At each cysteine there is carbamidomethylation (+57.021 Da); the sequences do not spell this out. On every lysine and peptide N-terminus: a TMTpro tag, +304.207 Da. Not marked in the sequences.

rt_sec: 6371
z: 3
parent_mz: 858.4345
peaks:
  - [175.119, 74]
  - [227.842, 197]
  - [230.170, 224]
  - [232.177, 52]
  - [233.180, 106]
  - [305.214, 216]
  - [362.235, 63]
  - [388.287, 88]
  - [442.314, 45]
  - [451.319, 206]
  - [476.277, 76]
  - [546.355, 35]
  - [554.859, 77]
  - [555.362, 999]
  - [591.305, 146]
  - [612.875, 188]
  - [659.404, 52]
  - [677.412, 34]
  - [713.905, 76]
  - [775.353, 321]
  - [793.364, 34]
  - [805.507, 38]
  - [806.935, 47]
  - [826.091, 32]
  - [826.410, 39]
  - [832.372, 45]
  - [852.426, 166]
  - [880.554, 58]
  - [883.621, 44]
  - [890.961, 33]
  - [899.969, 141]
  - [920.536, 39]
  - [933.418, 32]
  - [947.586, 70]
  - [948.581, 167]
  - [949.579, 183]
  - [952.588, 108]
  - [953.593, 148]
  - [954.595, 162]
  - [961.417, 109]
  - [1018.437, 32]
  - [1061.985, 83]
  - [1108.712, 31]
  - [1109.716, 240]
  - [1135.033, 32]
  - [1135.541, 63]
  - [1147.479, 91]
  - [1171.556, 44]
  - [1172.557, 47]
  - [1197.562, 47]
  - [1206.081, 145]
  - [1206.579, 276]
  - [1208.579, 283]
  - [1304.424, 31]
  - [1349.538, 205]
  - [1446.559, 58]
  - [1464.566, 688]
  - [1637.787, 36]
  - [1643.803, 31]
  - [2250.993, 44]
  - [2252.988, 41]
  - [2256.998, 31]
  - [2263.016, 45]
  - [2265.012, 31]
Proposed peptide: GNDS[-18.0106]DGEGESDDPEKK [70%] / GNDSD[-18.0106]GEGESDDPEKK [5%]
The site of the modification is ambiguous.
Precursor neutral mass: 2572.282 Da
Peak assignments (first sequence):
ion	m/z
tag ion	305.214
b1	362.235
y2 2+	442.314
y1	451.319
b2	476.277
y4-H2O 2+	546.355
y4 2+	555.362
b3	591.305
y5 2+	612.875
internal PEK	659.404
y7 2+	713.905
b5	775.353
y9 2+	806.935
b6	832.372
prec-H2O 3+	852.426
y2	883.621
y11-H2O 2+	890.961
y11 2+	899.969
a7	933.418
b7	961.417
b8	1018.437
b15 2+	1061.985
y4	1109.716
b9	1147.479
b11	1349.538
b12-H2O	1446.559
b12	1464.566

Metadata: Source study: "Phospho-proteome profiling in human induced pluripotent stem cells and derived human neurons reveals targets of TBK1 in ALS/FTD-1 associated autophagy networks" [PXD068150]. Sample: Homo sapiens. Sample details: method: TMTpro 18-plex, Orbitrap HCD MS2. enzyme=trypsin. Method used for fragmentation: HCD.